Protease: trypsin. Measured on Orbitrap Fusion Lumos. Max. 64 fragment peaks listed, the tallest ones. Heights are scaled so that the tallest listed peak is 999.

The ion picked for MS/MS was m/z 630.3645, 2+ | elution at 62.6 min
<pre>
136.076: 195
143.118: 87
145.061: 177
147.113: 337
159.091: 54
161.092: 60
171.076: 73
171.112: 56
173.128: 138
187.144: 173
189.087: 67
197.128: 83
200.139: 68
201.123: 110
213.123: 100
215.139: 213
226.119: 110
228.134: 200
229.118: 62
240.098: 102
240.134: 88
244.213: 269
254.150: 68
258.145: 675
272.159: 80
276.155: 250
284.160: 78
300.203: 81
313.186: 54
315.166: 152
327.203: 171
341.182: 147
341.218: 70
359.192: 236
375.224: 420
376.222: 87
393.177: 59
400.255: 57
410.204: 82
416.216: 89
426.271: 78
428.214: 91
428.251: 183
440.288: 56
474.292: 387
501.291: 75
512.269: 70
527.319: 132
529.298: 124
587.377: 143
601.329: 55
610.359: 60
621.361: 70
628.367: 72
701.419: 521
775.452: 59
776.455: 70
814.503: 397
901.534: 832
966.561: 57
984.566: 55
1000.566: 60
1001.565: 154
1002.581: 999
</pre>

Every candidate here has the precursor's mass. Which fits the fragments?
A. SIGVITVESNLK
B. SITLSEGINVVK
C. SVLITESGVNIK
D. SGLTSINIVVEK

Pick D, SGLTSINIVVEK.

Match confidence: near certain, 99%
Peaks accounted for: int(GL-CO) 143.118, b2 145.061, y1 147.113, int(TS-CO) 161.092, int(TS-H2O) 171.076, int(GL) 171.112, int(SI-CO) 173.128, int(LT-CO) 187.144, int(TS) 189.087, int(LT-H2O) 197.128, int(IN-CO) 200.139, int(SI) 201.123, int(LT) 215.139, int(IN) 228.134, int(VE) 229.118, b3-H2O 240.134, int(GLT-H2O) 254.150, b3 258.145, int(GLT) 272.159, y2 276.155, int(SIN) 315.166, int(NIV) 327.203, b4-H2O 341.182, int(INI) 341.218, b4 359.192, y3 375.224, int(TSIN) 416.216, int(NIVV) 426.271, b5-H2O 428.214, int(SINI) 428.251, int(INIV) 440.288, y4 474.292, y5 587.377, precursor-H2O++ 621.361, y6 701.419, y7 814.503, y8 901.534, b10-H2O 966.561, b10 984.566, y9 1002.581